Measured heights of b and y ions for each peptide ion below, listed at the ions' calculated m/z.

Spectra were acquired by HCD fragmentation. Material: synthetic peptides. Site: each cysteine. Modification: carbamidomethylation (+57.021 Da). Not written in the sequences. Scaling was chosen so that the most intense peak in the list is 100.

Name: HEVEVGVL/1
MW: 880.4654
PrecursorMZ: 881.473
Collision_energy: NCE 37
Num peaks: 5
267.109 100 b2
366.177 28 b3
495.220 41 b4
594.288 6 b5
651.310 9 b6

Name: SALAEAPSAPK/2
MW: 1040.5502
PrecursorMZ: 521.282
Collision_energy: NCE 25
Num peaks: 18
147.113 10 y1
159.076 36 b2
244.166 21 y2
272.160 65 b3
315.203 6 y3
343.198 25 b4
350.187 2 y7^2
385.706 8 y8^2
442.248 54 y9^2
472.240 13 b5
477.766 2 y10^2
499.287 38 y5
543.277 11 b6
570.325 47 y6
699.367 86 y7
770.404 100 y8
798.399 3 b9
883.488 29 y9

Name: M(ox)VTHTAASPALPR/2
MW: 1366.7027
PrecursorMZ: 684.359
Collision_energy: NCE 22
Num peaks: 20
175.119 7 y1
247.111 25 b2
272.172 47 y2
348.159 21 b3
485.218 46 b4
510.783 58 y10^2
553.346 49 y5
561.307 100 y11^2
586.265 50 b5
610.841 7 y12^2
640.378 53 y6
657.302 39 b6
711.415 64 y7
728.340 30 b7
782.452 80 y8
815.372 32 b8
883.500 76 y9
1020.559 36 y10
1096.546 30 b11
1121.606 30 y11

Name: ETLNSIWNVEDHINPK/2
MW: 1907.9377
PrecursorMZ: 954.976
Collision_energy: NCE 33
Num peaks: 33
147.113 12 y1
231.098 24 b2
244.166 68 y2
344.182 10 b3
358.208 47 y3
458.225 8 b4
471.293 13 y4
476.248 1 y8^2
533.270 2 y9^2
545.257 22 b5
608.352 45 y5
626.309 6 y10^2
658.341 7 b6
682.852 3 y11^2
723.378 22 y6
726.367 5 y12^2
783.389 5 y13^2
839.931 3 y14^2
844.420 4 b7
852.421 37 y7
890.455 1 y15^2
951.489 24 y8
958.463 3 b8
1057.531 2 b9
1065.532 48 y9
1251.612 100 y10
1364.696 16 y11
1438.660 4 b12
1451.728 14 y12
1551.744 3 b13
1565.771 8 y13
1665.787 5 b14
1678.855 1 y14

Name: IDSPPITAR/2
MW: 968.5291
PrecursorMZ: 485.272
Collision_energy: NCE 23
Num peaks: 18
175.119 1 y1
229.118 48 b2
246.156 2 y2
279.174 6 y5^2
316.150 19 b3
327.700 100 y6^2
347.204 8 y3
371.216 69 y7^2
413.203 2 b4
428.730 1 y8^2
460.288 4 y4
510.256 1 b5
557.341 75 y5
623.340 2 b6
654.393 46 y6
724.388 1 b7
741.425 79 y7
856.452 40 y8

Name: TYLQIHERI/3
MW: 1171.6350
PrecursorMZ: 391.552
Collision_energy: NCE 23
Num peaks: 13
132.102 9 y1
265.118 9 b2
277.656 2 y4^2
288.203 1 y2
334.198 6 y5^2
378.202 3 b3
398.227 19 y6^2
417.246 6 y3
454.769 100 y7^2
536.301 39 y8^2
554.305 17 y4
667.389 23 y5
795.447 10 y6

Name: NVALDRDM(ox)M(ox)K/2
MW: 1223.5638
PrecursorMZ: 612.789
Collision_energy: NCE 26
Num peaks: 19
147.113 13 y1
214.119 79 b2
285.156 38 b3
294.148 10 y2
398.240 8 b4
441.184 29 y3
470.715 7 y7^2
506.234 70 y8^2
513.267 15 b5
539.736 2 b9^2
555.768 14 y9^2
669.368 6 b6
712.312 26 y5
784.395 37 b7
827.339 27 y6
931.430 12 b8
940.423 35 y7
1011.460 100 y8
1078.466 10 b9

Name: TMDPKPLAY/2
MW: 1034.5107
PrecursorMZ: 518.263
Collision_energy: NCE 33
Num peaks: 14
182.081 60 y1
233.095 30 b2
253.118 16 y2
344.705 4 y6^2
348.122 20 b3
366.202 2 y3
445.175 1 b4
463.255 84 y4
591.350 17 y5
688.403 100 y6
783.407 6 b7
803.430 20 y7
854.444 10 b8
934.470 2 y8

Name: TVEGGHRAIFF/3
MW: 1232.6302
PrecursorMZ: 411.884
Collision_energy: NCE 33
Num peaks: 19
166.086 100 y1
201.123 67 b2
313.155 49 y2
330.166 4 b3
369.188 17 b7^2
404.707 23 b8^2
424.232 3 y7^2
452.743 8 y8^2
461.249 5 b9^2
517.264 8 y9^2
566.799 3 y10^2
653.377 9 y5
737.369 3 b7
790.436 5 y6
808.406 10 b8
847.457 5 y7
904.479 23 y8
921.490 4 b9
1033.521 5 y9